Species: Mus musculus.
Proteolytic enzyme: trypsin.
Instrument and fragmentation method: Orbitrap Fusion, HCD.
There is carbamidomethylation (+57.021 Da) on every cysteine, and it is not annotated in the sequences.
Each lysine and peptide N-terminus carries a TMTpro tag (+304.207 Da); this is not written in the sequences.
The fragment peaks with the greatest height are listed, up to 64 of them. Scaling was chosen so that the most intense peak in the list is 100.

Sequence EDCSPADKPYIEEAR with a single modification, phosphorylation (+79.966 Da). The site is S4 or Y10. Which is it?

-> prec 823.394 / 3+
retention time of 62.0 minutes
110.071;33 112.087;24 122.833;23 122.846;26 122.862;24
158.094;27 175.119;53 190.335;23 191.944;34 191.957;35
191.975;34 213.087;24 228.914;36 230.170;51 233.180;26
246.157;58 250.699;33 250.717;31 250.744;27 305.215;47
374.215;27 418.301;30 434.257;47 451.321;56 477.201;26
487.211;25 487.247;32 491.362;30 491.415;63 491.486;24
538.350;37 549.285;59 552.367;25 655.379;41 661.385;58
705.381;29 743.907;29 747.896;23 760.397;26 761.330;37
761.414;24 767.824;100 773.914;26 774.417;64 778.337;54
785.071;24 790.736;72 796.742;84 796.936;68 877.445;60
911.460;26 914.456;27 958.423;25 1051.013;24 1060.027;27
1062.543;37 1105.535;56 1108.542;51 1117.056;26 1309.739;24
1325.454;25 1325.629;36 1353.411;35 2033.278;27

S4 fits y8^2 at 655.379, y11^2 at 796.936 and y7 at 877.445; the alternative, Y10, fails to. The modification lies on S4, hence EDCS(+79.97)PADKPYIEEAR.

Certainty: almost certain, 99%
Fragment matches:
ion	m/z
p-H3PO4^3	790.74
y11^2	796.94
y7	877.45
b2	549.29
y2	246.16
b4-H3PO4	778.34
y1	175.12
whole tag	305.22
b1	434.26
y8^2	655.38
y1-NH3	158.09
y13-H3PO4^2	911.46
y4-NH3	487.21
R-NH3 immonium	112.09
y8	1309.74